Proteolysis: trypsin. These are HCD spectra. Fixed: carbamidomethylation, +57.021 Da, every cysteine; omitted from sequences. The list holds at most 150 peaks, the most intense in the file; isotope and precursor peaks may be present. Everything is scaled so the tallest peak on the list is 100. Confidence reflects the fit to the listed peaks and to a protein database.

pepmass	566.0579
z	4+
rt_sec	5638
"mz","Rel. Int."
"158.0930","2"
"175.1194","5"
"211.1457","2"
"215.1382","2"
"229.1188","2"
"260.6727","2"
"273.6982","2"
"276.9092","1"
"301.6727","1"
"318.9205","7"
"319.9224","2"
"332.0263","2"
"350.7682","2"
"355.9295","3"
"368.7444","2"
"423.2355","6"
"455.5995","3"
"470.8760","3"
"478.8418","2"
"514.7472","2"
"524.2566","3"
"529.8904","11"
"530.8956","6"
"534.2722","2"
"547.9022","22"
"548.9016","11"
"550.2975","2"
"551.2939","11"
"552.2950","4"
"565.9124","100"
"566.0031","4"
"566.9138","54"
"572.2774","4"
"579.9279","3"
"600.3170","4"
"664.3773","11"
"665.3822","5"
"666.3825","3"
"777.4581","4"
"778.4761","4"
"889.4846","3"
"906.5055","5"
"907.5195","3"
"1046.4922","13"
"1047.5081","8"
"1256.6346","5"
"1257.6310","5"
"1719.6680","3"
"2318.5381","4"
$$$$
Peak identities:
m/z 175.1194: y1 +R
m/z 423.2355: y3 +TF
m/z 551.2939: y4 +Q
m/z 664.3773: y5 +L
m/z 777.4581: y6 +L
m/z 906.5055: y7 +E
m/z 600.3170: b5
m/z 1046.4922: b9
m/z 572.2774: b10^2 +P
m/z 1256.6346: b11 +L
m/z 158.0930: y1-NH3
m/z 534.2722: y4-NH3
m/z 889.4846: y7-NH3
m/z 514.7472: b9-H2O^2
m/z 211.1457: internal PL
m/z 215.1382: internal TL
m/z 229.1188: internal VE
m/z 552.2950: y4 13C
m/z 665.3822: y5 13C
m/z 666.3825: y5 13C2
m/z 1257.6310: b11 13C
Proposed peptide: TTLFHPDYAPLVELLQTFR
Chance of being right: 0.99
Close rivals: none
Mods: none; Chemical formula: C107H161N25O29; Monoisotopic mass: 2260.1892 Da; Precursor mass error: +5.9 ppm; Bonds covered: 10 of 18; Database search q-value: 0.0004; Measured neutral mass: 2260.202 Da; Order not fixed by the main ion series: T1-H5, P6-A9, T17-F18